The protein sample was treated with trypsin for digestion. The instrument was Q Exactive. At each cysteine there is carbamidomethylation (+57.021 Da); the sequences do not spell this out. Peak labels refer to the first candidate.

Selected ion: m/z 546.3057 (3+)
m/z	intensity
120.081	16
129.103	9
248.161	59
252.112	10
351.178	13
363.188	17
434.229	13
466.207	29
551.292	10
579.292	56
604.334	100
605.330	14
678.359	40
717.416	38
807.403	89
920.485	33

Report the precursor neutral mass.
With 1.00728 as the proton mass, (m/z − 1.00728) × 3 = 1635.895 Da.

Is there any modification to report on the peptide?
Negative.

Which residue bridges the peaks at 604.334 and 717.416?
Gap 113.082: leucine or isoleucine (L/I), residue mass 113.084.

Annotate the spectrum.
y1-H2O 129.103, y2 248.161, b2 252.112, b3 351.178, y3 363.188, y4 434.229, b4 466.207, a5 551.292, b5 579.292, y6 604.334, b6 678.359, y7 717.416, b7 807.403, b8 920.485

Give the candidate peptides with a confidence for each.
NHVDLVELLGIADTK
Certainty: 99%